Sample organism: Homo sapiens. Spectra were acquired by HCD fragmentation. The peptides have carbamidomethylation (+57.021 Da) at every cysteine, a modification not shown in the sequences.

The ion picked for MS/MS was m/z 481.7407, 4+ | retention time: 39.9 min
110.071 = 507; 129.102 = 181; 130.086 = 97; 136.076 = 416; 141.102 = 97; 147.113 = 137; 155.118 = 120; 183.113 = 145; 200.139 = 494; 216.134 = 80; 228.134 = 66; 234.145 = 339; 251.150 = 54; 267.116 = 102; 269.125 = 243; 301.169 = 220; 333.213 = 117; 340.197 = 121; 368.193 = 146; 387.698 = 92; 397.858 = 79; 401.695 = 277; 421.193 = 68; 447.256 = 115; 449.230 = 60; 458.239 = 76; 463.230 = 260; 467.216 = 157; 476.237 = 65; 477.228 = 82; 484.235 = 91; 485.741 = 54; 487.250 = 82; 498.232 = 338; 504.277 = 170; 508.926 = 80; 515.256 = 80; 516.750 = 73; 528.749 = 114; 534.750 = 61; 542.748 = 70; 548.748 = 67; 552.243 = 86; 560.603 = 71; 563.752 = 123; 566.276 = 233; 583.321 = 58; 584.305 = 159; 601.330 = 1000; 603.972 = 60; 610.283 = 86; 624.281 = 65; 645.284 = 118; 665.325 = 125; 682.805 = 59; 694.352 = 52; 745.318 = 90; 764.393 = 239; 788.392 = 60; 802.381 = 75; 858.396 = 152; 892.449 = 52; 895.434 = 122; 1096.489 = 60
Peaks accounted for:
* 147.113 = y1
* 234.145 = y2
* 333.213 = y3
* 447.256 = y4
* 504.277 = y5
* 601.330 = y6
* 301.169 = y6²⁺
* 764.393 = y7
* 895.434 = y8
* 516.750 = y9²⁺
* 694.352 = y12²⁺
* 508.926 = y13³⁺
* 566.276 = y15³⁺
* 603.972 = y16³⁺
* 228.134 = b2
* 269.125 = b5²⁺
* 892.449 = b8
* 515.256 = b9²⁺
* 129.102 = y1-H2O
* 130.086 = y1-NH3
* 216.134 = y2-H2O
* 487.250 = y5-NH3
* 583.321 = y6-H2O
* 584.305 = y6-NH3
* 200.139 = a2
* 251.150 = LH internal
* 368.193 = PGNV internal
* 110.071 = imm. H
* 136.076 = imm. Y
Candidate: NLGDHELLHMYPGNVSK
P(correct): 0.99
Taxon: Homo sapiens | Neutral mass: 1922.934 Da